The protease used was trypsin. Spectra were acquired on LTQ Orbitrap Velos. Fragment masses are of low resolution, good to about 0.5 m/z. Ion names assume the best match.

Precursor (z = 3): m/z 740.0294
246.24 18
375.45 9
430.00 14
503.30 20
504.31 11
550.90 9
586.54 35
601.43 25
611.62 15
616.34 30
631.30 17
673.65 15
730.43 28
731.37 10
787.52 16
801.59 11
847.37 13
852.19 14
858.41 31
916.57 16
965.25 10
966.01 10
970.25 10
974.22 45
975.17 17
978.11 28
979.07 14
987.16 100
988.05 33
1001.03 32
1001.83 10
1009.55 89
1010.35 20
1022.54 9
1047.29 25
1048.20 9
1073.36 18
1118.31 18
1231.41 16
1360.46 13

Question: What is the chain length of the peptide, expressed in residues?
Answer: Peptide length = 19 residues.

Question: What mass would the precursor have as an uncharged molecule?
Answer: With 1.00728 as the proton mass, (m/z − 1.00728) × 3 = 2217.066 Da.

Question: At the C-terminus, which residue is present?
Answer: Arginine (R)

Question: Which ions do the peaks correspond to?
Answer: y2+ 246.24; y4+ 503.30; y7+ 858.41; y10++ 586.54; y13++ 787.52; y14++ 852.19; y15++ 916.57; y16++ 974.22; y17++ 1009.55; b9+ 1047.29; b10+ 1118.31; b11+ 1231.41; b12+ 1360.46; b17++ 987.16; b18++ 1022.54; b17-H2O++ 978.11; y9++ or b10-H2O++ 550.90; y5+ or b11++ 616.34; b9+ 13C 1048.20

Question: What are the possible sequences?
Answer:
  SLADEERMDALENQLKEAR (prob. 0.99)